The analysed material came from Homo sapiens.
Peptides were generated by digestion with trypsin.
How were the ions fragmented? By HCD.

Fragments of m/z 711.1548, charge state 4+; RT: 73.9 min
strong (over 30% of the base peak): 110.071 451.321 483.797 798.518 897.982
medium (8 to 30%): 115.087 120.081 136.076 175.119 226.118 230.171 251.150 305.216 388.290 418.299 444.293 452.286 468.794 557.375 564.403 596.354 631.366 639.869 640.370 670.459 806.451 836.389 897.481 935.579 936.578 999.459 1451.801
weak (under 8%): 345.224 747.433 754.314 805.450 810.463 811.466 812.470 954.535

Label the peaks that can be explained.
mz,ion
110.071,imm H
175.119,y1
226.118,internal-PQ
251.150,internal-LH
305.216,whole tag
345.224,y3
444.293,y4
483.797,b3++
557.375,y5
596.354,b5++
639.869,b6++
670.459,y6
798.518,y7
897.481,b11++
897.982,b11++ 13C
935.579,y8
936.578,y8 13C

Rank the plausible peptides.
[TMTpro]-K[TMTpro]NDPQSITADDLHQLLVVAR [99%]

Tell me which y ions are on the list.
y1, y3, y4, y5, y6, y7 and y8.

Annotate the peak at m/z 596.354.
The identity of the m/z 596.354 peak is b5++: the first 5 residues (KNDPQ), charge 2+.

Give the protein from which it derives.
Mini-chromosome maintenance complex-binding protein (MCMBP, Q9BTE3), residues 582 to 601.

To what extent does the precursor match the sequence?
Referenced to the computed m/z of 711.1574, the error is -3.7 ppm.